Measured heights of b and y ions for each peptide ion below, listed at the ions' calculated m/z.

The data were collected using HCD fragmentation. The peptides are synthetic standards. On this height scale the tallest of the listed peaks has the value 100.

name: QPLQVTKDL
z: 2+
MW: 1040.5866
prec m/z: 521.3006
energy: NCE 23
No.,m/z,height,ion
1,476.271,100,y4
2,575.340,82,y5
3,247.129,50,y2
4,375.224,40,y3
5,408.745,30,y7++
6,132.102,26,y1
7,339.203,23,b3
8,703.398,22,y6
9,455.753,21,b8++
10,816.483,18,y7
11,457.271,11,y8++
12,352.203,8,y6++
13,795.472,6,b7
14,667.377,6,b6
15,910.499,3,b8
16,226.119,3,b2
$$$$

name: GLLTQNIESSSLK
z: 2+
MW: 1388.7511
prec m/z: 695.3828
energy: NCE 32
No.,m/z,height,ion
1,1106.569,100,y10
2,877.463,88,y8
3,650.336,66,y6
4,1005.521,56,y9
5,521.293,46,y5
6,171.113,44,b2
7,763.420,36,y7
8,284.197,32,b3
9,347.229,23,y3
10,147.113,22,y1
11,1219.653,20,y11
12,385.245,19,b4
13,434.261,19,y4
14,260.197,11,y2
15,610.330,10,y11++
16,503.264,9,y9++
17,553.788,7,y10++
18,740.430,3,b7
19,513.303,2,b5
20,382.213,2,y7++
21,439.235,2,y8++
22,627.346,2,b6
$$$$

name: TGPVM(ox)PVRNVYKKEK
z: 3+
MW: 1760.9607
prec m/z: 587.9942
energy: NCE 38
No.,m/z,height,ion
1,630.875,100,y10++
2,704.392,69,y11++
3,753.927,47,y12++
4,802.453,31,y13++
5,159.076,30,b2
6,404.250,28,y3
7,695.409,26,y5
8,276.155,25,y2
9,147.113,21,y1
10,830.964,12,y14++
11,532.345,9,y4
12,1260.742,8,y10
13,256.129,8,b3
14,532.814,4,y8++
$$$$

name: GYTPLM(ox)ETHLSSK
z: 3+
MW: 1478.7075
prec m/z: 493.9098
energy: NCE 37
No.,m/z,height,ion
1,221.092,100,b2
2,321.177,99,y3
3,948.445,55,y8
4,801.410,54,y7
5,434.261,53,y4
6,579.795,53,y10++
7,234.145,51,y2
8,147.113,49,y1
9,672.367,47,y6
10,571.320,47,y5
11,474.726,35,y8++
12,322.140,33,b3
13,531.268,29,y9++
14,1061.530,24,y9
15,336.687,18,y6++
16,286.164,8,y5++
17,808.355,5,b7
18,630.319,4,y11++
19,1158.582,3,y10
$$$$

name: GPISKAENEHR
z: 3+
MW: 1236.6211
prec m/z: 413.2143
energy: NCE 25
No.,m/z,height,ion
1,542.281,100,y9++
2,485.739,82,y8++
3,155.081,25,b2
4,312.178,10,y2
5,442.223,9,y7++
6,755.343,9,y6
7,441.220,8,y3
8,268.166,7,b3
9,175.119,5,y1
$$$$

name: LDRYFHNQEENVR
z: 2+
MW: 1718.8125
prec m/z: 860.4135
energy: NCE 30
No.,m/z,height,ion
1,746.358,100,y11++
2,175.119,27,y1
3,517.273,18,y4
4,385.219,16,b3
5,1025.476,15,y8
6,388.230,15,y3
7,888.417,14,y7
8,723.823,13,b11++
9,1335.608,12,y10
10,832.410,10,b6
11,1172.544,10,y9
12,774.374,9,y6
13,1203.554,8,b9
14,1332.597,7,b10
15,513.242,6,y8++
16,274.187,5,y2
17,773.358,5,b12++
18,695.351,5,b5
19,548.283,4,b4
20,666.802,4,b10++
21,946.453,4,b7
22,646.315,3,y5
23,602.281,3,b9++
24,1446.640,3,b11
25,1074.512,3,b8
26,586.776,3,y9++
27,668.307,2,y10++
28,537.759,2,b8++
$$$$

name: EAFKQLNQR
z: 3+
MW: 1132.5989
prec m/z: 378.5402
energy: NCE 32
No.,m/z,height,ion
1,417.220,100,y3
2,658.363,59,y5
3,303.178,51,y2
4,530.305,47,y4
5,175.119,36,y1
6,393.733,22,y6++
7,467.267,9,y7++
8,502.785,8,y8++
9,786.458,7,y6
10,201.087,3,b2
11,604.309,1,b5
$$$$

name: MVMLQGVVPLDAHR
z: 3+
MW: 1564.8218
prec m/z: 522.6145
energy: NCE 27
No.,m/z,height,ion
1,708.379,100,y6
2,354.693,58,y6++
3,231.116,26,b2
4,807.447,24,y7
5,668.364,18,y12++
6,963.537,14,y9
7,498.242,14,y4
8,660.321,14,b6
9,759.389,12,b7
10,546.301,12,y10++
11,362.157,9,b3
12,602.844,8,y11++
13,611.326,8,y5
14,404.227,8,y7++
15,383.215,7,y3
16,717.898,4,y13++
17,482.272,4,y9++
18,475.241,3,b4
19,175.119,3,y1
20,906.516,3,y8
21,1091.596,3,y10
22,858.458,2,b8
23,312.178,1,y2
$$$$

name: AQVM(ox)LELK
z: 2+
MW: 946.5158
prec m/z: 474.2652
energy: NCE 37
No.,m/z,height,ion
1,200.103,100,b2
2,260.197,80,y2
3,147.113,58,y1
4,748.427,47,y6
5,502.324,45,y4
6,649.359,41,y5
7,389.239,27,y3
8,299.171,8,b3
9,446.207,3,b4
$$$$